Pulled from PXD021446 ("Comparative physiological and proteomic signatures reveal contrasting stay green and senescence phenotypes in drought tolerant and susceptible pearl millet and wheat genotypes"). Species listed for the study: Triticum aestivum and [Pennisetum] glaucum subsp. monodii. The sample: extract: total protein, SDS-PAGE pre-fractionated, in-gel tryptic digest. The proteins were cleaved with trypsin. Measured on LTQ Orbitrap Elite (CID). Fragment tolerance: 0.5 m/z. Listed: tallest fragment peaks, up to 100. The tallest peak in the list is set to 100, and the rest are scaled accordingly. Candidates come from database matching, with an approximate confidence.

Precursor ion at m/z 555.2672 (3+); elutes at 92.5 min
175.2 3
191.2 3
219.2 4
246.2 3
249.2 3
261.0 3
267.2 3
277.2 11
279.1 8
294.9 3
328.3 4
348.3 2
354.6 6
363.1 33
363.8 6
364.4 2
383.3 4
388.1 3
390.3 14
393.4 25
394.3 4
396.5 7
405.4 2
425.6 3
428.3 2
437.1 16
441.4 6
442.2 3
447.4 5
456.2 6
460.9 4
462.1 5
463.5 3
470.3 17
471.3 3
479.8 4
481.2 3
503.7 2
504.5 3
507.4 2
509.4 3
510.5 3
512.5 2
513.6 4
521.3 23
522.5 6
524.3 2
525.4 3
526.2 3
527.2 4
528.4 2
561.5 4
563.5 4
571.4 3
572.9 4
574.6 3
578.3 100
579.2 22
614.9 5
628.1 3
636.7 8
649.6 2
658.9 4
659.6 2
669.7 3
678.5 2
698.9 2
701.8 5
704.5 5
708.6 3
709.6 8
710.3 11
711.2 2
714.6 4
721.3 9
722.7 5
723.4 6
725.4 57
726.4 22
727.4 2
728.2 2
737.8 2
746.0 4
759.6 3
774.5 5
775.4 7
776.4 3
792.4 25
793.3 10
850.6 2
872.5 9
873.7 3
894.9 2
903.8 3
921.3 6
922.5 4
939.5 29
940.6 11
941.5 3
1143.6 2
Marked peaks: y(1) 175.2, y(2) 246.2, y(3) 393.4, y(4) 521.3, y(5) 578.3, y(6) 725.4, y(6)²⁺ 363.1, y(7) 872.5, y(7)²⁺ 437.1, y(12)²⁺ 723.4, b(2) 219.2, b(3) 348.3, b(6) 721.3, b(7) 792.4, b(8) 939.5, b(8)²⁺ 470.3, b(10) 1143.6, b(11)²⁺ 636.7, b(12)²⁺ 709.6, a(2) 191.2, y(3) isotope 394.3, y(4) isotope 522.5, y(5) isotope 579.2, y(6) isotope 726.4, b(7) isotope 793.3, b(8) isotope 940.6
Putative IDs:
1. FAESK[Carbamyl]DAFFGQFAR [0.85]
Chemical formula: C77H106N20O22; Precursor mass error: +0.4 ppm; Intensity explained: 61%; Backbone bonds with an ion: 10 of 13; Measured neutral mass: 1662.780 Da; Order not fixed by the main ion series: F1-A2, S4-D6